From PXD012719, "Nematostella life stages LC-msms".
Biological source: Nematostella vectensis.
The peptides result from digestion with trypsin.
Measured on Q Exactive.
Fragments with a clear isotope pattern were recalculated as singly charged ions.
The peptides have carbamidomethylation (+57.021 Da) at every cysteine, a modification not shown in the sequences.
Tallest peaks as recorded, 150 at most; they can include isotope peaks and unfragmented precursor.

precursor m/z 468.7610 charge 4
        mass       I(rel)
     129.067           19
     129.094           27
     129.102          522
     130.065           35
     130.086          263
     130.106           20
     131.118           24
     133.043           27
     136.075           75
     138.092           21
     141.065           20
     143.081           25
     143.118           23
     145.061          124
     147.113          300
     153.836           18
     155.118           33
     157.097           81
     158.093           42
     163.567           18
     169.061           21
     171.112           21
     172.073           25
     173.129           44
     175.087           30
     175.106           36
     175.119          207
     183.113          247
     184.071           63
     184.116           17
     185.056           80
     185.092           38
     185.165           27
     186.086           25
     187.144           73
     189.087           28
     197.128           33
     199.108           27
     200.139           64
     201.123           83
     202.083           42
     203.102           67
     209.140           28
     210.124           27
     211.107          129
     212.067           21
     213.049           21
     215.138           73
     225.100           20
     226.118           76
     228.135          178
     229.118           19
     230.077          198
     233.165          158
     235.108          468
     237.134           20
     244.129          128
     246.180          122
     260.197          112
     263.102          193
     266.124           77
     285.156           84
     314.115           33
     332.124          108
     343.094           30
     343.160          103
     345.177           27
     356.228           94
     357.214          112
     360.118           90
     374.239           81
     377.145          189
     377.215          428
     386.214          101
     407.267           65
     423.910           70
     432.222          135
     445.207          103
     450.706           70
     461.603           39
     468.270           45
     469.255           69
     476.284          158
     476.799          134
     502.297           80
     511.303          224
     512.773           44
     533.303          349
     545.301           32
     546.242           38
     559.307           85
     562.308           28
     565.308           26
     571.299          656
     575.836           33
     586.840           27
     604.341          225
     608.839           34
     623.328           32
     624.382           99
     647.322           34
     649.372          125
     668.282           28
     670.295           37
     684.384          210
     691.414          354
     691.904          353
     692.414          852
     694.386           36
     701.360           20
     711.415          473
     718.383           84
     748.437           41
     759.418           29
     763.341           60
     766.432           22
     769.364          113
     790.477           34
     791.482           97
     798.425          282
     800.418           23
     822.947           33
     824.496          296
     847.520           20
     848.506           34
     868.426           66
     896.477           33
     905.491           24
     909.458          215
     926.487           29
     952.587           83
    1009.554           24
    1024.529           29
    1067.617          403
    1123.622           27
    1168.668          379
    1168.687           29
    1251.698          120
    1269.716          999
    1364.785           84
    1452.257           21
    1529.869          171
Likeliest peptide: LNDFITTDKISLHQVK
Confidence: very high
Close rivals: none in contention
Calculated monoisotopic mass: 1871.0153 Da
Precursor error: -0.2 ppm
Explained intensity: 39%
Cleavages seen: 14 of 15
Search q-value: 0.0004
Protein match: ATP-dependent RNA helicase (NEMVEDRAFT_v1g199320, A7RMK9)
Residues: 364-379
Species: Nematostella vectensis
Neutral mass: 1871.015 Da
Residues whose order the peaks leave open: L1-N2
Ion assignments: 147.113: y1, 246.180: y2, 374.239: y3, 511.303: y4, 624.382: y5, 711.415: y6, 824.496: y7, 952.587: y8, 476.799: y8(2+), 1067.617: y9, 1168.668: y10, 1269.716: y11, 423.910: y11(3+), 691.904: y12(2+), 461.603: y12(3+), 1529.869: y13, 822.947: y14(2+), 228.135: b2, 343.160: b3, 129.102: y1-H2O, 130.086: y1-NH3, 356.228: y3-H2O, 357.214: y3-NH3, 694.386: y6-NH3, 575.836: y10-H2O(2+), 1251.698: y11-H2O, 1364.785: y12-H2O, 210.124: b2-H2O, 211.107: b2-NH3, 200.139: a2, 345.177: internal-TDK, 377.145: internal-NDF, 130.106: y1-H2O iso1